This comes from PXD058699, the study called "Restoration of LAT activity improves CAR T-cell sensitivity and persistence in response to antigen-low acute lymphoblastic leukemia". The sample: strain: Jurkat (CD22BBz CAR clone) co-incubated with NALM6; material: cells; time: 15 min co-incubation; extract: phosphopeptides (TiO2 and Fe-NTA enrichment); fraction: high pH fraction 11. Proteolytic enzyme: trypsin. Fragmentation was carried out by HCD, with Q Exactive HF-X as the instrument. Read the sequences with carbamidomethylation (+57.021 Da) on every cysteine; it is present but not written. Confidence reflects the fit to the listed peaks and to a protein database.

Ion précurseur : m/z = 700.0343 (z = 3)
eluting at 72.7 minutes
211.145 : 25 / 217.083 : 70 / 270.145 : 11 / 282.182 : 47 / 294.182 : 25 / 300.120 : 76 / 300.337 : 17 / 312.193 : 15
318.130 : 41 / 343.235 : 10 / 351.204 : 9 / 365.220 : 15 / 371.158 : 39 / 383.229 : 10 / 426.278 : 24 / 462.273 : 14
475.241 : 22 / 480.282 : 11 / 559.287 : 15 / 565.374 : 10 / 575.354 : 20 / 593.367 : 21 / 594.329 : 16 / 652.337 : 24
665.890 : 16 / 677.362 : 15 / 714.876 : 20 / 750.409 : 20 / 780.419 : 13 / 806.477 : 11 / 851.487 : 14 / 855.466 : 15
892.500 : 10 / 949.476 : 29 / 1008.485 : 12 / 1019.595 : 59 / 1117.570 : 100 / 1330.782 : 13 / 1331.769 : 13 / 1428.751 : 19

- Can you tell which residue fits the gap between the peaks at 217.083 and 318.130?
  Gap: 101.047 | Match: threonine (T) | Residue mass: 101.048

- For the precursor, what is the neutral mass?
  Multiplying (m/z − 1.00728) by 3 gives a neutral mass of 2097.081 Da.

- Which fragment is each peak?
  343.235  y3 +PVK
652.337  y5 +KT(ph)
949.476  y8 +PAE
475.241  y8(2+)
1117.570  y10 +PA
559.287  y10(2+)
1428.751  y13 +PTI
714.876  y13(2+)
855.466  y16(2+) +PLA
594.329  y17(3+) +A
217.083  b2 +SE
318.130  b3 +T
1019.595  y10-98
1330.782  y13-98
665.890  y13-98(2+)
806.477  y16-98(2+)
300.120  b3-18
371.158  b4-18
211.145  internal PL
270.145  internal TAP
282.182  internal APL
294.182  internal PTI-18
312.193  internal PTI
383.229  internal TAPL
480.282  internal PLAPT
593.367  internal PLAPTI

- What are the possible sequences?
  SETAPLAPTIPAPAEKT(ph)PVK
Posterior probability: 0.99
Other candidates: nothing close